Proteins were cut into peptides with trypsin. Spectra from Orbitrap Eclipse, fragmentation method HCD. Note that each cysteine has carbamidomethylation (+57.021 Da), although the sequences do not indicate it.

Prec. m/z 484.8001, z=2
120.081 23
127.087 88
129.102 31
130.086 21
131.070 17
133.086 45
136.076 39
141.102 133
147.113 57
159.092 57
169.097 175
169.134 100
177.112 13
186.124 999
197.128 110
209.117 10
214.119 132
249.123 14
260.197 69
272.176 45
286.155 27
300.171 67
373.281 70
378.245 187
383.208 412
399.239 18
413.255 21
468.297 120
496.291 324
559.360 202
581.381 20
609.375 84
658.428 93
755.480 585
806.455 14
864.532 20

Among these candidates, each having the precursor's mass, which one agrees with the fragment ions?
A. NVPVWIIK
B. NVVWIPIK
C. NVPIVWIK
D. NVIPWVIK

A, which is NVPVWIIK. Ion matches (b and y): 8 for A, 5 for B, 6 for C and 5 for D.

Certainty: confident
Annotated peaks: y1 147.11 | y2 260.20 | y3 373.28 | y4 559.36 | y5 658.43 | y6 755.48 | y6^2 378.25 | b2 214.12 | y1-H2O 129.10 | y1-NH3 130.09 | a2 186.12 | int(VP-CO) 169.13 | int(VP) 197.13 | int(WI-CO) 272.18 | int(VW) 286.16 | int(WI) 300.17 | int(PVW) 383.21 | int(VWI) 399.24 | int(WII) 413.26 | int(PVWI) 496.29 | int(PVWII) 609.38 | immonium W 159.09